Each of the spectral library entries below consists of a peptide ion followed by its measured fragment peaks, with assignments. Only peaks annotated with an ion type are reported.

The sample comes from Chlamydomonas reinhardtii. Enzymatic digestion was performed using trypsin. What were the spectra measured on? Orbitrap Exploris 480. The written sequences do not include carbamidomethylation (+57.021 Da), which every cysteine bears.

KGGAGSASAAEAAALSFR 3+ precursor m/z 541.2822
157.134; 56 AL-CO internal | 158.094; 69 y1-NH3 | 159.078; 57 SA internal | 173.093; 86 AE-CO internal | 175.120; 313 y1 | 185.130; 40 AL internal | 201.087; 278 AE internal | 201.124; 52 LS internal |
207.113; 101 SF-CO internal | 214.119; 44 AAA internal | 235.109; 58 SF internal | 272.125; 78 AAE internal | 299.651; 116 b8-H2O++ | 305.162; 81 y2-NH3 | 322.188; 122 y2 | 335.170; 139 b9-H2O++ |
344.176; 76 b9++ | 370.690; 53 b10-H2O++ | 379.694; 124 b10++ | 392.194; 93 y3-NH3 | 409.220; 443 y3 | 444.216; 230 b11++ | 458.239; 46 b6 | 479.733; 111 b12++ |
522.305; 594 y4 | 529.274; 161 b7 | 588.311; 41 a8 | 593.342; 999 y5 | 598.297; 276 b8-H2O | 616.305; 220 b8 | 659.348; 76 a9 | 664.379; 889 y6 |
669.329; 164 b9-H2O | 687.344; 786 b9 | 730.385; 52 a10 | 735.416; 724 y7 | 740.373; 85 b10-H2O | 758.380; 590 b10 | 846.449; 86 y8-H2O | 864.458; 356 y8 |
869.413; 44 b11-H2O | 887.424; 460 b11 | 935.501; 117 y9 | 958.464; 104 b12
Probability correct: 0.99

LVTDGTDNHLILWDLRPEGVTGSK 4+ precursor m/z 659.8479
185.165; 999 a2 | 187.072; 63 EG internal | 213.160; 280 b2 | 217.083; 74 TD internal | 234.145; 91 y2 | 251.152; 41 HL internal | 291.166; 95 y3 | 392.217; 74 y4 |
522.297; 740 y10++ | 672.850; 67 y12++ | 729.390; 142 y13++ | 736.719; 187 y20+++ | 774.402; 105 y8 | 775.060; 93 y21+++ | 775.396; 153 y21+++ isotope | 785.934; 162 y14++ |
797.397; 83 b14++ | 808.745; 350 y22+++ | 841.770; 55 y23+++ | 842.480; 112 y15++ | 911.008; 71 y16++ | 968.032; 55 y17++ | 1043.583; 71 y10 | 1104.577; 55 y20++ |
1158.616; 43 y11 | 1344.699; 46 y12
Probability correct: 0.99

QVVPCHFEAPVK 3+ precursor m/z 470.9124
147.113; 999 y1 | 200.140; 419 a2 | 210.125; 217 b2-H2O | 228.136; 270 b2 | 309.193; 330 b3-H2O | 343.234; 406 y3 | 395.151; 255 PCH internal | 414.273; 364 y4 |
490.227; 185 b8-H2O++ | 543.316; 197 y5 | 690.384; 354 y6 | 742.298; 408 PCHFEA internal | 827.443; 292 y7
Probability correct: 0.99